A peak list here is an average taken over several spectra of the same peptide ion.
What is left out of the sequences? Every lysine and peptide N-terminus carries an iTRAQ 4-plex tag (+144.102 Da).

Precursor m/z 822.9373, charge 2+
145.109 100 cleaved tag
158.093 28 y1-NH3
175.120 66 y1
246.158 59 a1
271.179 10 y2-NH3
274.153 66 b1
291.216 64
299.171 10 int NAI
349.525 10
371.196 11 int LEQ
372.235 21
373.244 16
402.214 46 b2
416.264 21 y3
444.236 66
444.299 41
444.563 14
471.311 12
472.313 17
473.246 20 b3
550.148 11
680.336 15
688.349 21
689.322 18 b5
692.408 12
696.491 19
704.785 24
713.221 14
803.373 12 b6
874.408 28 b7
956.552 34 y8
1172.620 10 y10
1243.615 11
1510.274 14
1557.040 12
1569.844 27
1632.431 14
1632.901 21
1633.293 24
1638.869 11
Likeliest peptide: EQATDNAILEQIR
Confidence in the match: almost certain, 99%
PTMs: only the fixed ones
Formula: C66[13C]3H117N20[15N]O25
Source protein: Trigger factor-like protein TIG, Chloroplastic (TIG, Q8S9L5)
Protein positions: 400-412
Residues whose order the peaks leave open: T4-D5, I8-E10, Q11-I12

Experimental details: Material from Arabidopsis thaliana was analysed. Fragmentation | HCD.